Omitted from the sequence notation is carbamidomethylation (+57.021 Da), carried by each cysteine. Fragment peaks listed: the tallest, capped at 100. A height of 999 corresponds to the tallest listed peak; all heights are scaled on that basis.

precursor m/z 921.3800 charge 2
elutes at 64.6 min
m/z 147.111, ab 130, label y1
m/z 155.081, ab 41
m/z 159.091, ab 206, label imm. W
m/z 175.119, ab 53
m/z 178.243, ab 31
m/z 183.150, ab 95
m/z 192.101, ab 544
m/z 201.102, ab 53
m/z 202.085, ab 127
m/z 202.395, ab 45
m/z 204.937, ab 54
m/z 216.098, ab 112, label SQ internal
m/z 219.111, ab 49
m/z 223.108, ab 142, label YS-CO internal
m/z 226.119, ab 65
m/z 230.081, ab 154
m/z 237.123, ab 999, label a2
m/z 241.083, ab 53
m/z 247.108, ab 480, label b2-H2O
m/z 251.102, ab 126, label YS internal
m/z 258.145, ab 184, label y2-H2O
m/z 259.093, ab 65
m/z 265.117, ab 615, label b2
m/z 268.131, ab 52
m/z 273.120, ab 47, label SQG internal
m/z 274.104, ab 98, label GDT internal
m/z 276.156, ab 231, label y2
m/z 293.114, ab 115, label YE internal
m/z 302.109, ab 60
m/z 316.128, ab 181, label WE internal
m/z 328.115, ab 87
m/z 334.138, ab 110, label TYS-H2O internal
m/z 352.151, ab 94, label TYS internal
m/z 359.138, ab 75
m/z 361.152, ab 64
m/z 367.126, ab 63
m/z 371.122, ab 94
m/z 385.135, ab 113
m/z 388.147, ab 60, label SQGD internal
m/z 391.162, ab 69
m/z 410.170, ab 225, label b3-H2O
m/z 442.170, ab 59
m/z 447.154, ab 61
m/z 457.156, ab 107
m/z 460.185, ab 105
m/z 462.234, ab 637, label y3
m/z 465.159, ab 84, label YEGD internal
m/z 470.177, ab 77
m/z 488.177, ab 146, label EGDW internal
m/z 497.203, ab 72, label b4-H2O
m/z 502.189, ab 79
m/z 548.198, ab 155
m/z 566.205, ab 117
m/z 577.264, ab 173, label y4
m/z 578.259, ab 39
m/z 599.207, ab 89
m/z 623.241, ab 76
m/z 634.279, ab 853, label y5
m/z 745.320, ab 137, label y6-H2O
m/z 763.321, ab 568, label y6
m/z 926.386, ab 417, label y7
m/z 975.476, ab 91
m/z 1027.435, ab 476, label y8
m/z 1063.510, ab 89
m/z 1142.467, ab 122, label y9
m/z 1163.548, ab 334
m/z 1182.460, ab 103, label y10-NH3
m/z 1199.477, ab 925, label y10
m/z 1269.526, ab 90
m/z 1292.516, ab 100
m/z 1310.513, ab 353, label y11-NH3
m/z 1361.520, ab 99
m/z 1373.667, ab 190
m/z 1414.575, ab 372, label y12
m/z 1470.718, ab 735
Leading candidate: YTYSQGDTYEGDWEK - 99%
Modifications: none; Elemental formula: C82H108N18O31; Mass error: +1.4 ppm; Share of listed intensity explained: 67%; Backbone bonds with an ion: 12 of 14; Protein match: Radial spoke head 1 homolog (g.18196, A0A1B6FDP7); Location: 102-116; Observed mass: 1840.745 Da

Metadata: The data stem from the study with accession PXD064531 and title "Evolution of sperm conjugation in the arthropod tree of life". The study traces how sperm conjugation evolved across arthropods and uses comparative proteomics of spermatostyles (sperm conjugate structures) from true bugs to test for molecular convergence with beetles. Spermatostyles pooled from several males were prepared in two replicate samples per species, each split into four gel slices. Recorded for this sample: organism: Cuerna striata; material: spermatostyles (pooled from several males); extract: SDS-PAGE gel slice, in-gel tryptic digest; fraction: gel slice 3. Cleaved with trypsin. Source instrument: Orbitrap Fusion Lumos.